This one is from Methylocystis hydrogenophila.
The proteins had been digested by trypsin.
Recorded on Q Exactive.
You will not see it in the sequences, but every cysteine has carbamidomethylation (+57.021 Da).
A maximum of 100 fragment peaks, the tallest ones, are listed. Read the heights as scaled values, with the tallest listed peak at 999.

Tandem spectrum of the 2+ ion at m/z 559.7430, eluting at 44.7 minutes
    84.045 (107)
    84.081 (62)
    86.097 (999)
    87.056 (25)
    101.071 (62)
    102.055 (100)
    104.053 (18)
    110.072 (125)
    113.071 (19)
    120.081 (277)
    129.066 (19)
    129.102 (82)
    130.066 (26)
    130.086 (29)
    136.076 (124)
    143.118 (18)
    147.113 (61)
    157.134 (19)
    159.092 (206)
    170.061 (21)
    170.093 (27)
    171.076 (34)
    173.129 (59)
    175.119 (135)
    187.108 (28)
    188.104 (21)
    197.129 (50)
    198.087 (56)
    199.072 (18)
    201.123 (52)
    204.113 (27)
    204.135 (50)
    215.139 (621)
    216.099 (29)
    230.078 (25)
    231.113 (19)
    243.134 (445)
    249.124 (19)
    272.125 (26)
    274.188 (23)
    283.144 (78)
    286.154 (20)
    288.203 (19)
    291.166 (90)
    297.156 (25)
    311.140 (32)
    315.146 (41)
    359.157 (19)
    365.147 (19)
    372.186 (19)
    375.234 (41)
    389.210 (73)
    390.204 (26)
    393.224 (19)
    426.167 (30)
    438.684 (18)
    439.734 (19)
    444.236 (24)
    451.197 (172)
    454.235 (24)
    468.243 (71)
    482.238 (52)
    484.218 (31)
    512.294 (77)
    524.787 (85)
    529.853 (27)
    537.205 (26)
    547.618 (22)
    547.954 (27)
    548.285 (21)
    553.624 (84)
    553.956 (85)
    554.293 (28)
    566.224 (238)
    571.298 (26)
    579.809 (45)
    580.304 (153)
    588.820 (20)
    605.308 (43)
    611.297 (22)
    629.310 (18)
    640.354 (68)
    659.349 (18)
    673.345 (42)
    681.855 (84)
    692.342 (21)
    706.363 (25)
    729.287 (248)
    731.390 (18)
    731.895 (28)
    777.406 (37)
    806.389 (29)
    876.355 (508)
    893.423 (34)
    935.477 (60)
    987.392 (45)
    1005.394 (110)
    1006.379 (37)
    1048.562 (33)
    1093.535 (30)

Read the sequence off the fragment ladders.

The precursor at m/z 559.7430 with charge 2+ has a neutral mass of 1117.471 Da.

y series, C-terminal residue first, counted from water plus a proton (19.018):
y1 147.113: +128.095 = K
y2 204.135: +57.022 = G
y3 291.166: +87.031 = S
y4 451.197: +160.031 = C(+57.02)
y5 566.224: +115.027 = D
y6 729.287: +163.063 = Y
y7 876.355: +147.068 = F
y8 1005.394: +129.039 = E
Gap from the last y ion to MH+: 113.08 = L/I

b ions in order from the N-terminus, measured from a proton (1.007):
b2 243.134: +242.127 = a gap consistent with E + L/I, or K + N
b3 390.204: +147.070 = F

LEFYDCSGK, calculated mass 1117.475 Da, is the peptide that was matched. The steps do not tell L from I, so the letters chosen there are not shown by the ladders.

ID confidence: firm, 99%
Fragment assignments:
| m/z | ion |
|---|---|
| 147.11 | y1 +K |
| 204.14 | y2 +G |
| 291.17 | y3 +S |
| 451.20 | y4 +C |
| 566.22 | y5 +D |
| 729.29 | y6 +Y |
| 365.15 | y6++ |
| 876.36 | y7 +F |
| 438.68 | y7++ |
| 1005.39 | y8 +E |
| 243.13 | b2 +LE |
| 390.20 | b3 +F |
| 129.10 | y1-H2O |
| 130.09 | y1-NH3 |
| 187.11 | y2-NH3 |
| 987.39 | y8-H2O |
| 215.14 | a2 |
| 283.14 | internal-FY-CO |
| 311.14 | internal-FY |
| 426.17 | internal-FYD |
| 84.05 | Imm-E-H2O |
| 84.08 | Imm-K-NH3 |
| 86.10 | Imm-L/I |
| 102.06 | Imm-E |
| 120.08 | Imm-F |
| 136.08 | Imm-Y |